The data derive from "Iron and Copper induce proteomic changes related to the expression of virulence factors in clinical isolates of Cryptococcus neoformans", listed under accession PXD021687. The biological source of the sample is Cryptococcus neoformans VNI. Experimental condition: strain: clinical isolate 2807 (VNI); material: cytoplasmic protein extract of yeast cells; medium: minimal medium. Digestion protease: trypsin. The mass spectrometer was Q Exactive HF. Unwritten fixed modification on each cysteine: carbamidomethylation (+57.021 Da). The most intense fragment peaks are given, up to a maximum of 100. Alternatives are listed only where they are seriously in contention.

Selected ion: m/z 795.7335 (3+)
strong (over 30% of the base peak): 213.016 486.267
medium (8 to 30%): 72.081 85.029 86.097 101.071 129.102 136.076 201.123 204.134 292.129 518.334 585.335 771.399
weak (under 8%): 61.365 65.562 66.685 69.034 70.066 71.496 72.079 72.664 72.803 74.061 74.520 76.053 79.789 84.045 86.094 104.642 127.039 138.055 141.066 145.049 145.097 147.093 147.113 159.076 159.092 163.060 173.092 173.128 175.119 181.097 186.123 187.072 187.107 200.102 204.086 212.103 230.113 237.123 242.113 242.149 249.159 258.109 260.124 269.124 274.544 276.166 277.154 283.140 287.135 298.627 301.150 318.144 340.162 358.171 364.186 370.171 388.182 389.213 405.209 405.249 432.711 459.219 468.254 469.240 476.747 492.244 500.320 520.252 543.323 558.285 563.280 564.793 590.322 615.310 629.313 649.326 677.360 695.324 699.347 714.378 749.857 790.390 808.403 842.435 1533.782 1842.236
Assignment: ATYPHTSWIVTGTQAGEVPGQGK
Conf.: very high
Alternatives: none close
Modifications: none
Calculated mass: 2384.1761 Da
Precursor error: +1.1 ppm
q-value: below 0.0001
Species: Cryptococcus neoformans
Peak labels: {"486.267": "y5", "72.081": "imm(V)", "136.076": "imm(Y)", "86.097": "imm(L/I)", "771.399": "y8", "204.134": "y2", "585.335": "y6", "129.102": "y1-H2O", "201.123": "VT internal", "101.071": "imm(Q)", "242.113": "TGT-H2O internal", "74.061": "y1++", "173.128": "VT-CO internal", "842.435": "y9", "388.182": "TGTQ internal", "283.140": "PGQ internal", "389.213": "y4", "230.113": "TQ internal", "159.076": "TG internal", "469.240": "y5-NH3", "358.171": "GTQA internal", "287.135": "GTQ internal", "318.144": "b3-H2O", "84.045": "imm(E-H2O)", "714.378": "y7", "173.092": "b2", "212.103": "TQ-H2O internal", "269.124": "GTQ-H2O internal", "147.113": "y1", "260.124": "TGT internal", "615.310": "y13++", "200.102": "QA internal", "186.123": "y2-H2O", "187.072": "GE internal", "340.162": "PGQG internal", "476.747": "y10-H2O++", "699.347": "b13-H2O++", "70.066": "imm(P)", "629.313": "b11++", "145.097": "a2", "258.109": "AGE internal", "141.066": "TG-H2O internal", "159.092": "imm(W)", "301.150": "TQA internal", "520.252": "b9-H2O++", "187.107": "y2-NH3"}